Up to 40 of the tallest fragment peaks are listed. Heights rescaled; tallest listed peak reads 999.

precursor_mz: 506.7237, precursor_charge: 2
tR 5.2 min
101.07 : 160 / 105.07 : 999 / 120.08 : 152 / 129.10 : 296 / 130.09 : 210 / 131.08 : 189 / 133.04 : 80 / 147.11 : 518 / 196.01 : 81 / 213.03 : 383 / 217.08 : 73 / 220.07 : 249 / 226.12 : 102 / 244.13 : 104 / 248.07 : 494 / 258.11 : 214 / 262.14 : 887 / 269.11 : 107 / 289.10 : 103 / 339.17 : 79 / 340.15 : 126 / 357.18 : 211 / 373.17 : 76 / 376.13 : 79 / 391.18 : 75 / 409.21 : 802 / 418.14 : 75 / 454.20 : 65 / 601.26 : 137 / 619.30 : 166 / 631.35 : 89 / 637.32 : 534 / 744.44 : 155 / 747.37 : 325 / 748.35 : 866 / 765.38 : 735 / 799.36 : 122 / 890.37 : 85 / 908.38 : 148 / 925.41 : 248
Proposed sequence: SC(cam)QEVFDK, 99%
PTMs: carbamidomethylation on C2
Calculated monoisotopic mass: 1011.4331 Da
Precursor error: -0.3 ppm
Bonds covered: 6 of 7
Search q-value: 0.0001
Observed mass: 1011.433 Da
Annotation:
101.07 : 160 [imm. Q] / 105.07 : 999 [?] / 120.08 : 152 [imm. F] / 129.10 : 296 [y1-H2O] / 130.09 : 210 [y1-NH3] / 131.08 : 189 [?] / 133.04 : 80 [imm. C(cam)] / 147.11 : 518 [y1] / 196.01 : 81 [?] / 213.03 : 383 [?] / 217.08 : 73 [?] / 220.07 : 249 [a2] / 226.12 : 102 [?] / 244.13 : 104 [y2-H2O] / 248.07 : 494 [b2] / 258.11 : 214 [internal QE] / 262.14 : 887 [y2] / 269.11 : 107 [?] / 289.10 : 103 [internal C(cam)Q] / 339.17 : 79 [internal QEV-H2O] / 340.15 : 126 [?] / 357.18 : 211 [internal QEV] / 373.17 : 76 [?] / 376.13 : 79 [b3] / 391.18 : 75 [?] / 409.21 : 802 [y3] / 418.14 : 75 [internal C(cam)QE] / 454.20 : 65 [y7-H2O++] / 601.26 : 137 [?] / 619.30 : 166 [y5-H2O] / 631.35 : 89 [?] / 637.32 : 534 [y5] / 744.44 : 155 [?] / 747.37 : 325 [y6-H2O] / 748.35 : 866 [y6-NH3] / 765.38 : 735 [y6] / 799.36 : 122 [?] / 890.37 : 85 [?] / 908.38 : 148 [y7-NH3] / 925.41 : 248 [y7]

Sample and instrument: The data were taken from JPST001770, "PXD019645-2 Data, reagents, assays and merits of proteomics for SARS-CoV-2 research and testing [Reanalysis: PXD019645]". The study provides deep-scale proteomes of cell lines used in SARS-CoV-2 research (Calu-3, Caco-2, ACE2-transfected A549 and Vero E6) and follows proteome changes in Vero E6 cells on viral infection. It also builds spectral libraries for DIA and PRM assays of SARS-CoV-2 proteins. Protease used: trypsin. The data come from Orbitrap Fusion Lumos.